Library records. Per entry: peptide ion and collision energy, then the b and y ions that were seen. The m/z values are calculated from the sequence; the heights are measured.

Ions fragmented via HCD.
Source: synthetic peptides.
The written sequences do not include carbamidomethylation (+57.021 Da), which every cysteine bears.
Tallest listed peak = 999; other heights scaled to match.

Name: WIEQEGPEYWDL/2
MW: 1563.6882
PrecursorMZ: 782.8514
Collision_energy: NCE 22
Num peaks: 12
132.1019 169 y1
247.1288 853 y2
433.2082 320 y3
557.2719 206 b4
596.2715 259 y4
686.3144 527 b5
743.3359 237 b6
879.3883 353 y7
969.4312 498 b8
1132.4945 999 b9
1318.5739 541 b10
1433.6008 235 b11

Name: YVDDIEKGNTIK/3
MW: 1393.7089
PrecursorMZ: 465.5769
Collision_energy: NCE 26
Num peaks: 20
147.1128 80 y1
260.1969 17 y2
263.1390 85 b2
330.7056 18 y6^2
361.2445 11 y3
378.1660 7 b3
395.2269 24 y7^2
451.7689 107 y8^2
475.2875 8 y4
493.1929 17 b4
509.2824 145 y9^2
532.3090 101 y5
566.7958 999 y10^2
606.2770 4 b5
616.3301 610 y11^2
660.4039 88 y6
789.4465 112 y7
902.5306 21 y8
1017.5575 16 y9
1132.5845 4 y10

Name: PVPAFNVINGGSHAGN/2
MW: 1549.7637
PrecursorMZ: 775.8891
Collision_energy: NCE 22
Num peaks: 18
133.0608 32 y1
197.1284 99 b2
261.1194 12 y3
365.2183 12 b4
512.2867 18 b5
599.2532 28 y7
626.3297 23 b6
677.8286 999 y14^2
681.3517 29 b14^2
709.8624 78 b15^2
713.2961 49 y8
725.3981 33 b7
727.3628 24 y15^2
826.3802 65 y9
925.4486 16 y10
1039.4916 29 y11
1186.5599 23 y12
1354.6498 102 y14

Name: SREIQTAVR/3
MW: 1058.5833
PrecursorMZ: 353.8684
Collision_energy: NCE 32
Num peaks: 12
175.1190 680 y1
187.0951 42 b3^2
223.6397 9 y4^2
244.1404 294 b2
274.1874 332 y2
345.2245 389 y3
373.1830 999 b3
446.2722 625 y4
486.2671 396 b4
574.3307 50 y5
614.3256 109 b5
715.3734 10 b6

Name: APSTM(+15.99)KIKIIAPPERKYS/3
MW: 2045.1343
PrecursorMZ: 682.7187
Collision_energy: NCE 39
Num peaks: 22
106.0499 83 y1
169.0972 236 b2
199.1077 85 y3^2
256.1292 63 b3
269.1132 30 y2
357.1768 79 b4
390.2060 164 y6^2
437.2468 56 b8^2
438.7323 328 y7^2
493.7888 36 b9^2
504.2122 36 b5
553.3093 106 y4
632.3073 50 b6
682.3519 310 y5
745.3913 62 b7
779.4046 610 y6
873.4863 43 b8
876.4574 999 y7
947.4945 412 y8
1060.5786 256 y9
1173.6626 104 y10
1301.7576 62 y11

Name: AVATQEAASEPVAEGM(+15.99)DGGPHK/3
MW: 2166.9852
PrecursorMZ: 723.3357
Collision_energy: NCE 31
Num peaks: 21
147.1128 360 y1
171.1128 803 b2
242.1499 334 b3
343.1976 242 b4
495.2674 341 y5
507.7191 111 y10^2
557.2533 129 y11^2
600.2988 129 b6
605.7797 999 y12^2
610.2944 259 y6
671.3359 226 b7
713.8170 424 y14^2
749.3356 294 y15^2
784.8541 231 y16^2
814.3512 432 y8
849.3754 315 y17^2
943.3938 340 y9
958.4476 138 b10
1014.4309 733 y10
1113.4994 156 y11
1210.5521 805 y12

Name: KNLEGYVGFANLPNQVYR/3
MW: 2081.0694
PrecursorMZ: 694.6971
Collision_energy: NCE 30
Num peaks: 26
175.1190 173 y1
338.1823 74 y2
388.7061 223 y6^2
431.2269 23 b8^2
437.2507 49 y3
445.2481 45 y7^2
504.7611 39 b9^2
540.2797 34 b10^2
565.3093 40 y4
597.3011 35 b11^2
653.8431 71 b12^2
679.3522 63 y5
689.3673 39 y12^2
705.3566 82 b6
759.3910 42 b14^2
776.4050 999 y6
799.4097 26 y14^2
804.4250 107 b7
861.4465 175 b8
889.4890 93 y7
1003.5320 110 y8
1008.5149 87 b9
1074.5691 40 y9
1079.5520 72 b10
1193.5950 101 b11
1306.6790 38 b12

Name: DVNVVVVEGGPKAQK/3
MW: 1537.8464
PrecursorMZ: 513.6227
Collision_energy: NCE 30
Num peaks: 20
147.1128 195 y1
215.1026 474 b2
329.1456 646 b3
343.2032 83 y7^2
346.2085 57 y3
407.7245 144 y8^2
428.2140 186 b4
457.2587 484 y9^2
506.7929 640 y10^2
527.2824 25 b5
556.3271 999 y11^2
571.3562 79 y5
605.8613 186 y12^2
628.3777 83 y6
662.8828 462 y13^2
685.3992 550 y7
814.4418 622 y8
913.5101 736 y9
1012.5786 362 y10
1111.6470 147 y11

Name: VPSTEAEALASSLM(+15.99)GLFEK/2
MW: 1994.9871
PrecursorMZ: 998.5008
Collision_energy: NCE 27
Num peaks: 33
147.1128 93 y1
197.1284 141 b2
276.1554 147 y2
284.1605 80 b3
385.2082 100 b4
423.2238 410 y3
514.2507 325 b5
536.3079 66 y4
585.2878 260 b6
593.3293 256 y5
714.3304 405 b7
740.3647 179 y6
785.3676 426 b8
853.4488 136 y7
898.4517 431 b9
900.4402 25 y17^2
940.4808 369 y8
948.9666 457 y18^2
969.4888 322 b10
1027.5128 764 y9
1056.5208 42 b11
1098.5499 999 y10
1211.6340 545 y11
1256.6368 38 b13
1282.6711 457 y12
1403.6722 45 b14
1411.7137 304 y13
1482.7509 272 y14
1573.7778 86 b16
1611.7935 99 y15
1712.8412 37 y16
1799.8732 122 y17
1849.8888 25 b18